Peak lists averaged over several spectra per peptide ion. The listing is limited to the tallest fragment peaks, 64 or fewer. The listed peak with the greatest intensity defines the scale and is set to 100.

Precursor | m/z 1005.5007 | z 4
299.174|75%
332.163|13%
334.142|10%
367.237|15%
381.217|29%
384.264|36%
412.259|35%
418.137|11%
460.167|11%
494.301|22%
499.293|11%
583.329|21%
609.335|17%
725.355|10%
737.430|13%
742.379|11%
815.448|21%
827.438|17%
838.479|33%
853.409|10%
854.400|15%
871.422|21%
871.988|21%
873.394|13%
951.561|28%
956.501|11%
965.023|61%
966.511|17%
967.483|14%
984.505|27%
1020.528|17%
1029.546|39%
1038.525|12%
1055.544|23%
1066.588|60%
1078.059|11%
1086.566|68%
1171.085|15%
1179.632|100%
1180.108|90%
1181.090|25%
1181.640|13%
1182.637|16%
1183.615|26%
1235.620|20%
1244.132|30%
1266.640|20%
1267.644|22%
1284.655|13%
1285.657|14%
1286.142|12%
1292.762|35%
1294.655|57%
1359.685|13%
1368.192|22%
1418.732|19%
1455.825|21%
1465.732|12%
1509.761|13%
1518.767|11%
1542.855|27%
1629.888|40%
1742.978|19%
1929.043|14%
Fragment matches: 381.217 y3 | 494.301 y4 | 609.335 y5 | 737.430 y6 | 838.479 y7 | 951.561 y8 | 1066.588 y9 | 1292.762 y11 | 1455.825 y12 | 1542.855 y13 | 1629.888 y14 | 815.448 y14(2+) | 1742.978 y15 | 871.988 y15(2+) | 1929.043 y17 | 965.023 y17(2+) | 1029.546 y18(2+) | 1086.566 y19(2+) | 1244.132 y21(2+) | 1294.655 y22(2+) | 1368.192 y23(2+) | 299.174 b4 | 412.259 b5 | 499.293 b6 | 742.379 b8 | 871.422 b9 | 984.505 b10 | 1055.544 b11 | 1183.615 b12 | 1284.655 b13 | 956.501 y17-NH3(2+) | 1020.528 y18-H2O(2+) | 1078.059 y19-NH3(2+) | 1171.085 y20-NH3(2+) | 1235.620 y21-NH3(2+) | 1285.657 y22-H2O(2+) | 1286.142 y22-NH3(2+) | 1359.685 y23-NH3(2+) | 1509.761 y26-NH3(2+) | 725.355 b8-NH3 | 853.409 b9-H2O | 854.400 b9-NH3 | 967.483 b10-NH3 | 1038.525 b11-NH3 | 1266.640 b13-H2O | 1267.644 b13-NH3 | 384.264 a5 | 460.167 internal-SNEE
Peptide call: GGLALSNEELAQTFTEWNEGELSSYLIDITKDIFSK
ID confidence: near certain
Modified residues: none; Chemical formula: C180H276N42O62; Theoretical neutral mass: 4017.9735 Da

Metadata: The sample comes from Escherichia coli. Fragmentation | HCD.